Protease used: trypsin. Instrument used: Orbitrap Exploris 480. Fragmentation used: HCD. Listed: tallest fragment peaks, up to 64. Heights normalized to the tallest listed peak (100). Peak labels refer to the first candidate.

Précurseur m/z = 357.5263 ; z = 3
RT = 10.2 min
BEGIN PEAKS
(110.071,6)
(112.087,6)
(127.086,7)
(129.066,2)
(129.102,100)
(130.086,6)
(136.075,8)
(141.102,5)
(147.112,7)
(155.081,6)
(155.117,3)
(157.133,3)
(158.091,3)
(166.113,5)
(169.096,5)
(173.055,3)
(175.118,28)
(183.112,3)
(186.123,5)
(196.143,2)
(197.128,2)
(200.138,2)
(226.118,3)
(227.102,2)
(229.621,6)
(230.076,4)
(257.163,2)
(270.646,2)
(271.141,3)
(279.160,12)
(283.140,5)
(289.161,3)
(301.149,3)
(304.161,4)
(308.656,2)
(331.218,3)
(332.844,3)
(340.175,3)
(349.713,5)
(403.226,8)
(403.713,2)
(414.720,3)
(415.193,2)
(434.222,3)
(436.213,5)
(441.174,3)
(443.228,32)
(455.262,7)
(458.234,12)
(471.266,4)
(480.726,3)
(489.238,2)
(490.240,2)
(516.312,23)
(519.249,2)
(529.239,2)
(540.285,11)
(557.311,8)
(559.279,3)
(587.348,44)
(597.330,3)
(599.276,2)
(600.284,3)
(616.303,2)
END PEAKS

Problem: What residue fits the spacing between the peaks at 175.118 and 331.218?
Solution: The gap is 156.100, which matches arginine (R), residue mass 156.101.

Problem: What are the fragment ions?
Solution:
175.118,y(1)+ +R
331.218,y(2)+ +R
166.113,y(2)++
557.311,y(4)+ +PE
279.160,y(4)++
414.720,y(7)++ +DGV
443.228,y(8)++ +G
186.123,b(2)+ +GK
415.193,b(5)+ +GDG
158.091,y(1)-NH3+
540.285,y(4)-NH3+
270.646,y(4)-NH3++
434.222,y(8)-H2O++
169.096,b(2)-NH3+
226.118,b(3)-NH3+
230.076,internal GDG
301.149,internal KGD
112.087,Imm-R-NH3

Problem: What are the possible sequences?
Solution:
#1 GKGDGVPERR: 99%

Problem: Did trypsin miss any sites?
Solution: 2 (after K2 and R9).

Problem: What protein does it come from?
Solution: Chromatin assembly factor 1 subunit A (CHAF1A, Q13111), residues 543 to 552.

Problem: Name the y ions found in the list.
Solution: y1, y2, y4, y7 and y8.

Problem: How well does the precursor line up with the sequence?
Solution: The mass error is -5.4 ppm, as the calculated m/z is 357.5282.